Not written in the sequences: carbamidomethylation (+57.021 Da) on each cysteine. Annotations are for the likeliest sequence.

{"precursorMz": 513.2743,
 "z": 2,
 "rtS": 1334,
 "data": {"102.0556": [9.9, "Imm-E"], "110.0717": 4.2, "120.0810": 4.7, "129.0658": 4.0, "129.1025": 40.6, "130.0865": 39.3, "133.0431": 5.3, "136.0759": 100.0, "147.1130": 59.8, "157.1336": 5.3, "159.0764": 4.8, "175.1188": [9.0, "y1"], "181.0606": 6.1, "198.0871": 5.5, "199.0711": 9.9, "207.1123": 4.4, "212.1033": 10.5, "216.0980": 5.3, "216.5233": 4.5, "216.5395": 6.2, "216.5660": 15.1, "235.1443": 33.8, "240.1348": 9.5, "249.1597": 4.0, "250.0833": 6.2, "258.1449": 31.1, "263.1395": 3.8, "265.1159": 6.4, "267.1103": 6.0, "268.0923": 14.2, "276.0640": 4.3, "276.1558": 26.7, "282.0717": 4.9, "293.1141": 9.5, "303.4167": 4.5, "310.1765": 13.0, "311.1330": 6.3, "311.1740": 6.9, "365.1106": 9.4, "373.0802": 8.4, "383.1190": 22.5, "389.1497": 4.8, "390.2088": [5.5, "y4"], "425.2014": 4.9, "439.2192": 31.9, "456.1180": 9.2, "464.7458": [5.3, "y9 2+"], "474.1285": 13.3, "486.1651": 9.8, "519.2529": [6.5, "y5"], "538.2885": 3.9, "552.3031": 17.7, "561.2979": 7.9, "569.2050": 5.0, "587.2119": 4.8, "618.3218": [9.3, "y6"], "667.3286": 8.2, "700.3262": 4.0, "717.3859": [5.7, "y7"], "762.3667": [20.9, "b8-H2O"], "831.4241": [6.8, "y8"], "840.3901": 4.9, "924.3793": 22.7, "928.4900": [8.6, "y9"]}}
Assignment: PPNVVEGSAR
Confidence: 90%
Elemental formula: C43H72N14O15; Monoisotopic mass: 1024.5302 Da; Error: +3.8 ppm; Bond coverage: 7 of 9; Order not shown by the fragments: G7-A9

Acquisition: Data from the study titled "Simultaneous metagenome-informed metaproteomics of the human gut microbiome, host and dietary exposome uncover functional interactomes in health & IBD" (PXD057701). Species in the dataset: Homo sapiens and Mus musculus. Peptides were generated by digestion with trypsin. Fragmentation was carried out by HCD.